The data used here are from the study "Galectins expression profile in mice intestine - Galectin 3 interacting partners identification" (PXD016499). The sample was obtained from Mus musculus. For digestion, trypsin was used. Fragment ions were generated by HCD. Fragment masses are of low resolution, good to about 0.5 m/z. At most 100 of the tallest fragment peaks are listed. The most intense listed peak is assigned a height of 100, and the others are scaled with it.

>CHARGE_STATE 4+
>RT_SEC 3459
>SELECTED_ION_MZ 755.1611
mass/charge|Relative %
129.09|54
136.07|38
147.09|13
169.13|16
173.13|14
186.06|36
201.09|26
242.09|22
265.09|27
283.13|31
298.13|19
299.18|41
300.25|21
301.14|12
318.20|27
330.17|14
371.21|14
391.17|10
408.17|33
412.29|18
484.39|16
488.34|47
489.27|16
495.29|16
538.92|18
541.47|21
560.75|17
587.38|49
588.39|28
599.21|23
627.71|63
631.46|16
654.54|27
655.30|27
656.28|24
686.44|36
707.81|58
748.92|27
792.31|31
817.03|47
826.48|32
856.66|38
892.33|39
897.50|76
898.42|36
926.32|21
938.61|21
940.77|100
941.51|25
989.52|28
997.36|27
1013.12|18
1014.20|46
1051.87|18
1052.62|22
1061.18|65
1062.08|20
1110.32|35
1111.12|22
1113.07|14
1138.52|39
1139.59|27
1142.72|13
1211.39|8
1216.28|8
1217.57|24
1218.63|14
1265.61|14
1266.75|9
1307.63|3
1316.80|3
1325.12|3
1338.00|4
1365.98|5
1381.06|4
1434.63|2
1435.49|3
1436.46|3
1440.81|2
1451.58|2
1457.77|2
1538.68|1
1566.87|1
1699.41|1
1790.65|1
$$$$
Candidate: GQIIKDIEPGSPAEAAGLKNNDLVVAVNGK - very strong
Modified residues: none
Chemical formula: C131H221N37O44
Calculated mass: 3016.6193 Da
Error: -1.3 ppm
Explained intensity: 52%
Bond coverage: 16 of 29
Protein: Na(+)/H(+) exchange regulatory cofactor NHE-RF3 (Pdzk1, Q9JIL4)
Residues: 265-294
Species: Mus musculus
Neutral mass: 3016.615 Da
Order not fixed by the main ion series: G1-Q2, K5-E8, P9-S11, G17-K19, N20-D22, A26-V27, N28-G29
Fragment matches: 147.09: y1 | 318.20: y3 | 488.34: y5 | 587.38: y6 | 686.44: y7 | 1142.72: y11 | 1440.81: y14 | 792.31: y16++ | 856.66: y17++ | 892.33: y18++ | 940.77: y19++ | 627.71: y19+++ | 1061.18: y22++ | 707.81: y22+++ | 186.06: b2 | 299.18: b3 | 412.29: b4 | 897.50: b8 | 1138.52: b11 | 938.61: b19++ | 1110.32: b22++ | 1216.28: b24++ | 1265.61: b25++ | 1436.46: b29++ | 129.09: y1-H2O | 169.13: b2-NH3 | 1217.57: b12-H2O | 489.27: y5 iso1 | 898.42: b8 iso1 | 1139.59: b11 iso1